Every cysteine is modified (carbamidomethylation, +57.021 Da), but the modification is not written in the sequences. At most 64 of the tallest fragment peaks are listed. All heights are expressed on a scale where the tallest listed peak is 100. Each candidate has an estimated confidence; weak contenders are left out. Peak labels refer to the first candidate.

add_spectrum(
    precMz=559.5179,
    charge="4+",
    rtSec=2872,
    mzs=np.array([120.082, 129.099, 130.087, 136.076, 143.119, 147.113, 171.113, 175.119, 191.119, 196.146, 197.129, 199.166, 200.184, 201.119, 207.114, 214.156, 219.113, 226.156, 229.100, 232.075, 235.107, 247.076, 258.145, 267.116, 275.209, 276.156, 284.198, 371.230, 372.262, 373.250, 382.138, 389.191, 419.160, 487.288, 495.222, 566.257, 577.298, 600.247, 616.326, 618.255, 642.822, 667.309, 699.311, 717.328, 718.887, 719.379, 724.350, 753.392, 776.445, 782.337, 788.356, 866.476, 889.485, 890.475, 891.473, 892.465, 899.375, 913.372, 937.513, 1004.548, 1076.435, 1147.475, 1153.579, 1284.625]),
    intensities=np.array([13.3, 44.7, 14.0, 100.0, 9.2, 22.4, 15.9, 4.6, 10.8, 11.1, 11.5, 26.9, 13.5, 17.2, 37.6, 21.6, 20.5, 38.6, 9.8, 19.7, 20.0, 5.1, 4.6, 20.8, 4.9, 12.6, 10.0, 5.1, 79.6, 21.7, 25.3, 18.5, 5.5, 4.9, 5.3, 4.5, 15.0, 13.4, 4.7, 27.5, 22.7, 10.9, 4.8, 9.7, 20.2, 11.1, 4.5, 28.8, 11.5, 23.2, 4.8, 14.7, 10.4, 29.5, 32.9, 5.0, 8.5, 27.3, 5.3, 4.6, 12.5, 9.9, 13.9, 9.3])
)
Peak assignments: 147.113 [y(1) +K], 275.209 [y(2) +K], 372.262 [y(3) +P], 487.288 [y(4) +D], 616.326 [y(5) +E], 753.392 [y(6) +H], 866.476 [y(7) +I], 937.513 [y(8) +A], 1153.579 [y(10) +DT], 577.298 [y(10)^2], 1284.625 [y(11) +M], 642.822 [y(11)^2], 724.350 [y(12)^2 +Y], 232.075 [b(2) +AC], 618.255 [b(6)], 717.328 [b(7) +V], 788.356 [b(8) +A], 130.087 [y(1)-NH3], 600.247 [b(6)-H2O], 699.311 [b(7)-H2O], 258.145 [int(TGV)], 382.138 [int(HED)], 419.160 [int(MDTA)], 495.222 [int(IHED)], 136.076 [immonium Y]
Call: ACIDTGVAYMDTAIHEDPKK
Match confidence: firm, 99%
Monoisotopic mass: 2234.0348 Da
Error: +3.5 ppm
Intensity explained: 42%
Backbone bonds with an ion: 14 of 19
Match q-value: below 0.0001
Organism: Brucella abortus

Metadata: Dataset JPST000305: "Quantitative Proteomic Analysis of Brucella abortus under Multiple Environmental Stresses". The sample analysed here came from Brucella abortus. Sample conditions: strain: 104-M; material: cells. Peptides were generated by digestion with trypsin. The mass spectrometer used for acquisition was Q Exactive.